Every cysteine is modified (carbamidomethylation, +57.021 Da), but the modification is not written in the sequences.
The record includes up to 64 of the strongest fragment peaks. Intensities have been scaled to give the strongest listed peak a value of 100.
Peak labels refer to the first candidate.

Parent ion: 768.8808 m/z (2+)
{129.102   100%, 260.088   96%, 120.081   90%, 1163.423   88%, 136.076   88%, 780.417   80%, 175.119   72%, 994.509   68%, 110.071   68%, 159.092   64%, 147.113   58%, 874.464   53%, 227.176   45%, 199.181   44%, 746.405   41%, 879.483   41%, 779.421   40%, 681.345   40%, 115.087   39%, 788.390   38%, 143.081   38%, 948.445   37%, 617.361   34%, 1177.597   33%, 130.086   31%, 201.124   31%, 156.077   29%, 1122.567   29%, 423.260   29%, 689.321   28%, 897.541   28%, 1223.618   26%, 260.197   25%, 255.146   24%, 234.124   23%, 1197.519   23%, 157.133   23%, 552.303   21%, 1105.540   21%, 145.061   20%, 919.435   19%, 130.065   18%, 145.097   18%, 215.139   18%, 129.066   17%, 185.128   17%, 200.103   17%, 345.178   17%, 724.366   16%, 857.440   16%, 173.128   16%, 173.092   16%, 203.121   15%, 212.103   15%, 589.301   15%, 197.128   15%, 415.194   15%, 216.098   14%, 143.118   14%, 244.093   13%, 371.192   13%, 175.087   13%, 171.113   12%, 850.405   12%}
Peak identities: 147.11 is y1 +K; 260.20 is y2 +L; 423.26 is y3 +Y; 552.30 is y4 +E; 681.35 is y5 +E; 780.42 is y6 +V; 879.48 is y7 +V; 994.51 is y8 +D; 1122.57 is y9 +Q; 1223.62 is y10 +T; 143.08 is b2 +AA; 200.10 is b3 +G; 415.19 is b5 +NT; 129.10 is y1-H2O; 130.09 is y1-NH3; 1105.54 is y9-NH3; 115.09 is a2; 136.08 is imm. Y
Assignment: AAGNTQDVVEEYLK, very strong
Mass error: +0.2 ppm; Matched intensity: 35%; Bond coverage: 12 of 13; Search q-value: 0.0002

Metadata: Proteins were proteolysed with trypsin. Instrument: Orbitrap Exploris 480 (fragmentation by HCD).